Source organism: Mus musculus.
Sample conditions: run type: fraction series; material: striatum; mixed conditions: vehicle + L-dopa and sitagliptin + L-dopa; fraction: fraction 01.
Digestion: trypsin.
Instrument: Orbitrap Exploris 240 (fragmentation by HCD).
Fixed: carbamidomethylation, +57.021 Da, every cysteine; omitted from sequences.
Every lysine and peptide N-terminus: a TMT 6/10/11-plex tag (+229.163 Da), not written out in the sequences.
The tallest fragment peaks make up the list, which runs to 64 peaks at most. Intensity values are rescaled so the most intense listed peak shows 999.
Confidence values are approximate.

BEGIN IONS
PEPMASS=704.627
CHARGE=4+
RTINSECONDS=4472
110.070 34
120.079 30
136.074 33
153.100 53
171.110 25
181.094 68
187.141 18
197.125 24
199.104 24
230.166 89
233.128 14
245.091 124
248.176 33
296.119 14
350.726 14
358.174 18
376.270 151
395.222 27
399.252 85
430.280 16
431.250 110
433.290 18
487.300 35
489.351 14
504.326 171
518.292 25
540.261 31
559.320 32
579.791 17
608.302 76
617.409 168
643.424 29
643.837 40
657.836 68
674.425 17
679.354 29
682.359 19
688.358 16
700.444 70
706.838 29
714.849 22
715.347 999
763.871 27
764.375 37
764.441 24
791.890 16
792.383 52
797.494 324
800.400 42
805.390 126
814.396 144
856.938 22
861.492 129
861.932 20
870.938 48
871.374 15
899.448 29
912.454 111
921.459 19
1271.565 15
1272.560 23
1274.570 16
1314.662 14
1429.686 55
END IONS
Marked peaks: 376.27 y1 +K; 504.33 y2 +Q; 617.41 y3 +I; 764.44 y4 +M[+15.9949]; 861.49 y5 +P; 431.25 y5++; 430.28 b2 +SL; 559.32 b3 +E; 688.36 b4 +E; 579.79 b8++; 608.30 b9++ +G; 1314.66 b10 +V; 657.84 b10++; 1429.69 b11 +D; 715.35 b11++; 763.87 b12++ +P; 814.40 b13++ +T; 870.94 b14++ +L; 921.46 b15++ +T; 487.30 y2-NH3; 700.44 y4-CH4SO; 797.49 y5-CH4SO; 399.25 y5-CH4SO++; 706.84 b11-NH3++; 805.39 b13-H2O++; 861.93 b14-H2O++; 912.45 b15-H2O++; 171.11 int PT-CO; 181.09 int PT-H2O; 199.10 int PT; 245.09 int PM[+15.9949]; 358.17 int IPM[+15.9949]; 230.17 cleaved tag; 764.38 b12++ isotope
Interpretation: SLEERENAGVDPTLTIPM[+15.9949]IQK (prob. 0.99)
Modifications: oxidation on M18
Intensity explained: 82%
Cleavages seen: 16 of 20
Protein match: G-patch domain and KOW motifs-containing protein (Gpkow, Q56A08)
Residues: 115-135
Protein's organism: Mus musculus
Residues whose order the peaks leave open: S1-L2, R5-A8